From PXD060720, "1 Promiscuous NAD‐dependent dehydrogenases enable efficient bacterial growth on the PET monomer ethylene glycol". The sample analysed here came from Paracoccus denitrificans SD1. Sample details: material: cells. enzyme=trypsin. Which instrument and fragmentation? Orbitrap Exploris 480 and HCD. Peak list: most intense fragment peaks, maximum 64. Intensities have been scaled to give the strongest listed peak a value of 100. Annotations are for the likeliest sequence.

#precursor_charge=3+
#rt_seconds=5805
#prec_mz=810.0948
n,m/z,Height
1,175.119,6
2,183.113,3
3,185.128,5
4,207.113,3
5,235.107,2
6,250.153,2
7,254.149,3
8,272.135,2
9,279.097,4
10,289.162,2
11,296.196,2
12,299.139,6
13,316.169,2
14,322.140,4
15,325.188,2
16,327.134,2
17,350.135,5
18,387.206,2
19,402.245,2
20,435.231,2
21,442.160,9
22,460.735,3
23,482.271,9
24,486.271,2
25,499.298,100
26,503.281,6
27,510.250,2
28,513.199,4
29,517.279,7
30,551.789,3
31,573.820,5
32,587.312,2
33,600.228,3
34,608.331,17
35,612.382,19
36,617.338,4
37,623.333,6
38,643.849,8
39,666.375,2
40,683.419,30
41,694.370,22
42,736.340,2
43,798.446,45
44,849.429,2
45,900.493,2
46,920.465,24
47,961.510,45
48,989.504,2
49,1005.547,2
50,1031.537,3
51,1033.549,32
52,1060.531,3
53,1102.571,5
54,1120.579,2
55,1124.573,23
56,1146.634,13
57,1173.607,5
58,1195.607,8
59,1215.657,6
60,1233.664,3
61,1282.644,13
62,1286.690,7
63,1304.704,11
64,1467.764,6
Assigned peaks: y_1 at 175.12, y_2 at 289.16, y_3 at 402.25, y_4 at 499.30, y_4 2+ at 250.15, y_5 at 612.38, y_6 at 683.42, y_7 at 798.45, y_8 at 961.51, y_9 at 1124.57, y_10 at 1195.61, y_11 at 1282.64, b_2 at 185.13, b_3 at 316.17, b_4 at 387.21, b_5 at 486.27, b_6 at 623.33, b_7 at 694.37, b_9 at 920.47, b_9 2+ at 460.74, b_10 at 1033.55, b_10 2+ at 517.28, b_11 at 1146.63, b_11 2+ at 573.82, b_12 at 1233.66, b_12 2+ at 617.34, b_13 at 1304.70, b_14 at 1467.76, y_2-NH3 at 272.14, y_4-NH3 at 482.27, b_12-H2O at 1215.66, b_12-H2O 2+ at 608.33, b_13-H2O at 1286.69, b_13-H2O 2+ at 643.85, a_7 at 666.38, internal AY-CO at 207.11, internal AY at 235.11, internal YD at 279.10, internal YY-CO at 299.14, internal SAY at 322.14, internal PLN at 325.19, internal YY at 327.13, internal YDA at 350.14, internal YYD at 442.16, internal AYYD at 513.20
Suggested sequence: LAMAVHAPEIISAYYDAIPLNR - firm, 99%
Mods: none; Chemical formula: C111H174N28O31S; Monoisotopic mass: 2427.2621 Da; Bonds covered: 19 of 21; Protein match: Short-chain dehydrogenase/reductase SDR (Pden_4822, A1BBI9); Residues: 182-203